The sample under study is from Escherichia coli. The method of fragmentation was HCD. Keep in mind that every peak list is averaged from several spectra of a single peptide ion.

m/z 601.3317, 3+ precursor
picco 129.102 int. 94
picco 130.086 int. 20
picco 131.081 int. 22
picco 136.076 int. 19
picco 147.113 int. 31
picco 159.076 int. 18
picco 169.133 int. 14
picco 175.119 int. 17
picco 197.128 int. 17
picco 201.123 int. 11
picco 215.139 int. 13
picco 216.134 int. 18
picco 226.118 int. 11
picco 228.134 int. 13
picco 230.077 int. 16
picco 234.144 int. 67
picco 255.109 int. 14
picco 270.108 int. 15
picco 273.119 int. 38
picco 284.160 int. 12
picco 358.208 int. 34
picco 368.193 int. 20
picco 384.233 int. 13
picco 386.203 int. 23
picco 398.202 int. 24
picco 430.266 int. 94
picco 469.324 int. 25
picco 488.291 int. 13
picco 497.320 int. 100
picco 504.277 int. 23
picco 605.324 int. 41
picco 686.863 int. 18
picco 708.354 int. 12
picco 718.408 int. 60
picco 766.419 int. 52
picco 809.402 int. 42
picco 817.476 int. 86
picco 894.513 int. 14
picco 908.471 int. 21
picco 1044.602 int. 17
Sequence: RAVGLPGDKVTYDPVSK 0.99
Mods: none | Calculated mass: 1800.9734 Da | Matched intensity: 63% | Taxon: Escherichia coli
Assigned peaks: y1-H2O = 129.102 | y1-NH3 = 130.086 | imm. Y = 136.076 | y1 = 147.113 | int. PV-CO = 169.133 | int. PV = 197.128 | int. VT = 201.123 | y2-H2O = 216.134 | int. AVG = 228.134 | y2 = 234.144 | int. PGD = 270.108 | int. PVS = 284.160 | b4 = 384.233 | int. PGDK = 398.202 | y4 = 430.266 | a5 = 469.324 | b10-H2O^2+ = 488.291 | b5 = 497.320 | b13^2+ = 686.863 | y6 = 708.354 | b8 = 766.419 | y7 = 809.402 | b9 = 894.513 | y8 = 908.471